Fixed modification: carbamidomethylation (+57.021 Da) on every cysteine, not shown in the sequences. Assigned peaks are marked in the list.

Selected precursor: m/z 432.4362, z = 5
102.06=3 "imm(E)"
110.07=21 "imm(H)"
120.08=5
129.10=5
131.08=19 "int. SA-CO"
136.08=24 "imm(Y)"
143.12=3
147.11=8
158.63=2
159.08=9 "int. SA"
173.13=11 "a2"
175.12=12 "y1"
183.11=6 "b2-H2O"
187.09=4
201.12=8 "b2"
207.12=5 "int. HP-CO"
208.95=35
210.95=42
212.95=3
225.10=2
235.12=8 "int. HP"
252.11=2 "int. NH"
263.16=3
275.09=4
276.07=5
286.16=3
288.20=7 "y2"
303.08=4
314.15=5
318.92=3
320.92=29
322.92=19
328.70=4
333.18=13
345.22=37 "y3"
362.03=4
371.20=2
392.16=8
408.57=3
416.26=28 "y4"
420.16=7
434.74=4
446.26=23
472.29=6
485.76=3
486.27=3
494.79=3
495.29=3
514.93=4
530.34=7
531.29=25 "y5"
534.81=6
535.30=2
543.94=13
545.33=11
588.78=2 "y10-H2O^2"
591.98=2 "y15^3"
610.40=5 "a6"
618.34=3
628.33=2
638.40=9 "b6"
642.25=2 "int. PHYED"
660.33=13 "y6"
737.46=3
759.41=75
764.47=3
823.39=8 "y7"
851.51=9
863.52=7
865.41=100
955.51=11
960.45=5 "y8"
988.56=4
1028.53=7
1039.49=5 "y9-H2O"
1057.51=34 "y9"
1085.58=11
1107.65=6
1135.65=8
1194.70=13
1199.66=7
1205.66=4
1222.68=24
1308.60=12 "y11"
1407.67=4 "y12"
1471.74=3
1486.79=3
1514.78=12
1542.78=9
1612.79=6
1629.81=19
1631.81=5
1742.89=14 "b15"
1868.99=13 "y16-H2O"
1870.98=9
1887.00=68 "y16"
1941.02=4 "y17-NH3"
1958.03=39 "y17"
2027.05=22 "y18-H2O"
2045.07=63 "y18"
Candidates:
1) LSALRPIVNHPHYEDAGLR | high
Modified residues: none
Calculated mass: 2157.1443 Da
Mass error: +0.1 ppm
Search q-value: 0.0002
Protein: Protein C-mannosyl-transferase DPY19L1 (DPY19L1, Q2PZI1)
Position in protein: 564-582
Species: Homo sapiens
Stretches of unproven order: R5-P6, N9-H10

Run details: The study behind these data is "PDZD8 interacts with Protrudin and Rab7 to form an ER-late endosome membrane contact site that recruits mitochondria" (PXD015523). The biological source of the sample is Homo sapiens. Recorded for this sample: strain: HCT116; material: cells; treatment: DSP crosslinking; extract: immunoprecipitation, on-bead tryptic digest. The protein sample was treated with trypsin for digestion. MS/MS acquired on Q Exactive Plus. Fragment peaks have been charge-reduced to 1+ wherever their charge could be determined.